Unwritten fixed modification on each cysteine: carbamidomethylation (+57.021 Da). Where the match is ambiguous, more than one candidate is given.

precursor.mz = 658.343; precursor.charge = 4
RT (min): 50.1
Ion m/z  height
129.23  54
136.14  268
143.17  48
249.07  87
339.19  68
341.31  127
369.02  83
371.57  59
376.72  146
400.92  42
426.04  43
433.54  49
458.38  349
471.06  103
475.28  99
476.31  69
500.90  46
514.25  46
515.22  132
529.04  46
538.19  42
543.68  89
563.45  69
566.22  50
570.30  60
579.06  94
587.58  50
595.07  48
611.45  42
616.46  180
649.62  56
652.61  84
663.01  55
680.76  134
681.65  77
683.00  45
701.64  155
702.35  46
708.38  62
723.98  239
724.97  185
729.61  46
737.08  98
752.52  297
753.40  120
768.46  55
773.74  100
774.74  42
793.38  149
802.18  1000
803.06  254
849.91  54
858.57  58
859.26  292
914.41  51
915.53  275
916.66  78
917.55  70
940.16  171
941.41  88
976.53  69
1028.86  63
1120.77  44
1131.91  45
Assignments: [(136.14, "Imm-Y"), (341.31, "b6++"), (376.72, "b7++"), (458.38, "b8++"), (475.28, "y3+"), (515.22, "b9++"), (543.68, "b10++"), (616.46, "y10++"), (680.76, "y11++"), (701.64, "y5+"), (723.98, "y12++"), (752.52, "b7+"), (753.40, "b7+ isotope"), (773.74, "y13++"), (802.18, "y14++"), (858.57, "y15++"), (915.53, "b8+"), (916.66, "b8+ isotope"), (940.16, "y16++"), (976.53, "y7+")]
Assignment: LRPDQAAYIGVSQTGPFKPEHYR
Confidence in the match: firm
Theoretical neutral mass: 2629.3401 Da

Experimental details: The biological source of the sample is Methylorubrum extorquens PA1. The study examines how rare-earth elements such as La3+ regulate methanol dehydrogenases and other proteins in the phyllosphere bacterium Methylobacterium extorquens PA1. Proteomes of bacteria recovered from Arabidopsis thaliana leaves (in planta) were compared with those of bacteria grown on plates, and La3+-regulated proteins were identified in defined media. Experimental condition: strain: PA1; material: bacterial cells. Proteins were subjected to digestion with trypsin. Fragmentation by HCD; spectra measured on Orbitrap Fusion. The fragment scans are low resolution (about ±0.5 m/z).